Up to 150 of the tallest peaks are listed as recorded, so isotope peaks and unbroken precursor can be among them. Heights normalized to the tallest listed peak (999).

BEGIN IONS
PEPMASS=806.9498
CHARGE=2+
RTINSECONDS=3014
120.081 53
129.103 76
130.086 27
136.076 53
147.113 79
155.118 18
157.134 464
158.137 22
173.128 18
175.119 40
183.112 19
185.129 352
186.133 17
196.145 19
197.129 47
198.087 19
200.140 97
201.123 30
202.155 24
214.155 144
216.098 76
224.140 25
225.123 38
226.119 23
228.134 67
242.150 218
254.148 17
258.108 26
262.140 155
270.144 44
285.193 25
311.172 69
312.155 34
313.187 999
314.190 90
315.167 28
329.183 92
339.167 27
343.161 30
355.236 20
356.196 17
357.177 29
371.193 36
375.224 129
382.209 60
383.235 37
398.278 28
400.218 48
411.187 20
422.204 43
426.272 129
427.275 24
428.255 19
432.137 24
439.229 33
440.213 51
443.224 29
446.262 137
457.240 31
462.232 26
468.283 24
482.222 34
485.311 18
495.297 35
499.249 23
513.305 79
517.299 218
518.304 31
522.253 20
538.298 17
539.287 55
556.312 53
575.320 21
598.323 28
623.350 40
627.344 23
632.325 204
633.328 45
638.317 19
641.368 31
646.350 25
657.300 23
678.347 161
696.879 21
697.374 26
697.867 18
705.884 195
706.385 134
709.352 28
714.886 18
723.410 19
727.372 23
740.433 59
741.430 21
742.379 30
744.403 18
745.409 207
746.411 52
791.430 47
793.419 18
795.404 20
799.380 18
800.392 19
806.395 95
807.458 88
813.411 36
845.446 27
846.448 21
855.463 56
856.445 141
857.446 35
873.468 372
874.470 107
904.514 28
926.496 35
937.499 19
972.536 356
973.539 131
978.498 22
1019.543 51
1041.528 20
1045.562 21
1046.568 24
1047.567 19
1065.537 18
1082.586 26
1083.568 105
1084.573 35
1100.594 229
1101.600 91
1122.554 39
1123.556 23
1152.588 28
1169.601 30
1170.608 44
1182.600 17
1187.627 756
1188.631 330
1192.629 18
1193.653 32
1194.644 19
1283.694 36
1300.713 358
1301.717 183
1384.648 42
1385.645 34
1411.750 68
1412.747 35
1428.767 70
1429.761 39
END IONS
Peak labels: 147.113 = y1 | 262.140 = y2 | 375.224 = y3 | 446.262 = y4 | 517.299 = y5 | 632.325 = y6 | 745.409 = y7 | 873.468 = y8 | 972.536 = y9 | 1100.594 = y10 | 1187.627 = y11 | 1300.713 = y12 | 1428.767 = y13 | 714.886 = y13²⁺ | 185.129 = b2 | 313.187 = b3 | 426.272 = b4 | 513.305 = b5 | 641.368 = b6 | 740.433 = b7 | 129.103 = y1-H2O | 130.086 = y1-NH3 | 428.255 = y4-H2O | 855.463 = y8-H2O | 856.445 = y8-NH3 | 1082.586 = y10-H2O | 1083.568 = y10-NH3 | 1170.608 = y11-NH3 | 1283.694 = y12-NH3 | 1411.750 = y13-NH3 | 705.884 = y13-H2O²⁺ | 495.297 = b5-H2O | 623.350 = b6-H2O | 723.410 = b7-NH3 | 157.134 = a2 | 285.193 = a3 | 398.278 = a4 | 485.311 = a5 | 173.128 = int. LS-CO | 183.112 = int. LS-H2O | 198.087 = int. SQ-H2O | 200.140 = int. QV-CO | 201.123 = int. LS | 214.155 = int. IQ-CO | 216.098 = int. SQ | 228.134 = int. QV | 242.150 = int. IQ | 258.108 = int. DAA | 311.172 = int. QLS-H2O | 315.167 = int. SQV | 329.183 = int. QLS | 355.236 = int. IQL | 356.196 = int. QVQ | 357.177 = int. QLD | 371.193 = int. LDAA | 443.224 = int. SQVQ | 457.240 = int. QLSQ | 158.137 = a2 isotope | 186.133 = b2 isotope | 314.190 = b3 isotope | 427.275 = b4 isotope | 518.304 = y5 isotope | 633.328 = y6 isotope | 706.385 = y13-H2O²⁺ isotope | 741.430 = b7 isotope | 746.411 = y7 isotope | 857.446 = y8-NH3 isotope | 874.470 = y8 isotope | 973.539 = y9 isotope | 1084.573 = y10-NH3 isotope | 1101.600 = y10 isotope | 1188.631 = y11 isotope | 1301.717 = y12 isotope | 1412.747 = y13-NH3 isotope | 1429.761 = y13 isotope
Best match: AIQLSQVQLDAALDK
Estimated probability: 0.99
Cleavages seen: 13 of 14; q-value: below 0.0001; From protein: tRNA pseudouridine synthase B (truB, Q7MAY1); Protein positions: 99-113; Precursor neutral mass: 1611.885 Da; Order taken from the database: A1-I2

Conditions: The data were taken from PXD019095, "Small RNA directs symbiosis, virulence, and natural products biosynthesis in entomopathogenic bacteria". The sample is from Photorhabdus laumondii. Proteins were proteolysed with trypsin. For these measurements the instrument was Q Exactive.